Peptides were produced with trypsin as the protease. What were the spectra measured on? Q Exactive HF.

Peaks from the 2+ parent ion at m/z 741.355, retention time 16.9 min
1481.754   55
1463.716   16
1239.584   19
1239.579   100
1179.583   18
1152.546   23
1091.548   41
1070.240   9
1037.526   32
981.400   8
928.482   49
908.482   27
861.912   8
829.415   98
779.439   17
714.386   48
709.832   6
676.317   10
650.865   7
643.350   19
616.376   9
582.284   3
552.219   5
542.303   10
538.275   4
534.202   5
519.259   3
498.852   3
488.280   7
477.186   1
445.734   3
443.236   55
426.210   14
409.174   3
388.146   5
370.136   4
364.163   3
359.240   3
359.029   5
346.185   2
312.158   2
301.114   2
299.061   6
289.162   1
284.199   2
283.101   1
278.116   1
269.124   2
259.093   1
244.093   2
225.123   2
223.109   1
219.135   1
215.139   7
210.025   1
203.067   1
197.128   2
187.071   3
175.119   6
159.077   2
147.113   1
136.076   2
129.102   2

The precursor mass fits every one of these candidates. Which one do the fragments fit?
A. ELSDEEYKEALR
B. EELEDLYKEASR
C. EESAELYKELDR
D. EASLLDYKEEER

Choose A, ELSDEEYKEALR.

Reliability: 90%
Marked peaks:
m/z 175.119: y1 +R
m/z 359.240: y3 +AL
m/z 488.280: y4 +E
m/z 616.376: y5 +K
m/z 779.439: y6 +Y
m/z 908.482: y7 +E
m/z 1037.526: y8 +E
m/z 519.259: y8++
m/z 1152.546: y9 +D
m/z 1239.584: y10 +S
m/z 445.734: y7-H2O++
m/z 225.123: b2-H2O
m/z 312.158: b3-H2O
m/z 215.139: a2
m/z 136.076: Imm-Y
Likely also present: DAGGSYVDATVPGNR (2+), giving b2 187.071, b3 244.093, y2 289.162, b4 301.114, y3 346.185, b5 388.146, y4 443.236, y5 542.303, y6 643.350, y7 714.386, y8 829.415, y9 928.482, y10 1091.548